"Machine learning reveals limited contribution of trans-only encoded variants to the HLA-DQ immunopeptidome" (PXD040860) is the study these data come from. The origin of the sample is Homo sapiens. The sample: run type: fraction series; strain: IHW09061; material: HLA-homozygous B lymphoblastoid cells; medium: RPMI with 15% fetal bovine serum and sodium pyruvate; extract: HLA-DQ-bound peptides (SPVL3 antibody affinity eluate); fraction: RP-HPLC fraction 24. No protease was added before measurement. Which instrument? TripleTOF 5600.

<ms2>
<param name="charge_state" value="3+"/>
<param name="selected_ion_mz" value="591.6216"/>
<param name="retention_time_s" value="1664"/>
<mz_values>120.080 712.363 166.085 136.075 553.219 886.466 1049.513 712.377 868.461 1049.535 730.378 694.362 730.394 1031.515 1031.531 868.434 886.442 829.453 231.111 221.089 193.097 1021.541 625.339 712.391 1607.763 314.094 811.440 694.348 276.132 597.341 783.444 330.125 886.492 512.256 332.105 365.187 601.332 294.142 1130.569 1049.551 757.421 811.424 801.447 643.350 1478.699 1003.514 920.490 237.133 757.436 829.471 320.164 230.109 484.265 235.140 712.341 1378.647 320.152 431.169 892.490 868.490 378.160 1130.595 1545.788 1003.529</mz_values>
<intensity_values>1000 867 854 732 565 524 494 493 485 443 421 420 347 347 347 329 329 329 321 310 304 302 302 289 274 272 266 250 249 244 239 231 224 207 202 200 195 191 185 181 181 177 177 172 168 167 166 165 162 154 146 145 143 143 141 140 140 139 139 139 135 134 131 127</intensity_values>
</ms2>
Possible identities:
1) EPRFISVGYVDDTQF (99%)
Modified residues: none
Monoisotopic mass: 1771.8417 Da
Share of listed intensity explained: 51%
Cleavages seen: 8 of 14
Observed mass: 1771.843 Da
Residues whose order the peaks leave open: E1-I5, V10-D12
Annotation:
- F immonium, 120.080
- Y immonium, 136.075
- y1, 166.085
- int(GY-28), 193.097
- int(GY), 221.089
- y2-18, 276.132
- y2, 294.142
- int(DDT-18), 314.094
- int(VDD), 330.125
- int(DDT), 332.105
- b3-18, 365.187
- y3-17, 378.160
- b4-18, 512.256
- b5-18, 625.339
- b5, 643.350
- b6-18, 712.377
- b6, 730.394
- b7-18, 811.440
- b7, 829.453
- b8-18, 868.461
- b8, 886.466
- a9, 1021.541
- b9-18, 1031.531
- b9, 1049.535
- b10-18, 1130.595
- b12, 1378.647
- b14, 1607.763